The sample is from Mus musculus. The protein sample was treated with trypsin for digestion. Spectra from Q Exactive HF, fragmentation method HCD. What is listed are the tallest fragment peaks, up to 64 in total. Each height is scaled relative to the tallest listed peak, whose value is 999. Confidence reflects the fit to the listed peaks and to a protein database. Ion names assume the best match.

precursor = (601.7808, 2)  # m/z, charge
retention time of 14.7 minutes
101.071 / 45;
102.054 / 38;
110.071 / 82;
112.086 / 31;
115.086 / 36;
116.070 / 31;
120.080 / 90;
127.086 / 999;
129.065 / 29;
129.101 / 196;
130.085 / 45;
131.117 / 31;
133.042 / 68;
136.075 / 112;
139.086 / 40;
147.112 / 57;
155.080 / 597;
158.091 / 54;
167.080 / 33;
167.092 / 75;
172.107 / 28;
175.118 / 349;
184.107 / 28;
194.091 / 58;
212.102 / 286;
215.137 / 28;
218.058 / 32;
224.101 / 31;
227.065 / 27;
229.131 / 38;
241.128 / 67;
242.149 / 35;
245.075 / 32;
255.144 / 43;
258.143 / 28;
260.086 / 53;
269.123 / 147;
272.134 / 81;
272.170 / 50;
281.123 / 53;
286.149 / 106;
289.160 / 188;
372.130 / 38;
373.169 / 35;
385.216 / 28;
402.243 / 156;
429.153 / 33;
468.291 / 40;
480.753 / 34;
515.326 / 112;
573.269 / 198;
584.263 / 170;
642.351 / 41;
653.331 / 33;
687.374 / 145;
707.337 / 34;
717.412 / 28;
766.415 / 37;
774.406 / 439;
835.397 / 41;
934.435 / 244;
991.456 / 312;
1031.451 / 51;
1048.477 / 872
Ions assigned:
175.12 y1 +R
289.16 y2 +N
402.24 y3 +L
515.33 y4 +L
687.37 y5 +D(cam)
774.41 y6 +S
934.44 y7 +C(cam)
991.46 y8 +G
1048.48 y9 +G
573.27 y10++ +P
155.08 b2 +GP
212.10 b3 +G
269.12 b4 +G
429.15 b5 +C(cam)
158.09 y1-NH3
272.13 y2-NH3
385.22 y3-NH3
1031.45 y9-NH3
194.09 b3-H2O
127.09 a2
184.11 a3
241.13 a4
218.06 int GC(cam)
260.09 int SD(cam)
372.13 int PGGC(cam)
373.17 int SD(cam)L
112.09 immonium R-NH3
133.04 immonium C(cam)
Likeliest peptide: GPGGC(cam)SD(cam)LLNR - fairly confident
Modifications: carbamidomethylation on C5 and carbamidomethylation on D7; Elemental formula: C47H79N17O18S; Theoretical neutral mass: 1201.5510 Da; Explained intensity: 75%; Backbone bonds with an ion: 10 of 10; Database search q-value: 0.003; Taxon: Mus musculus; Residues whose order the peaks leave open: none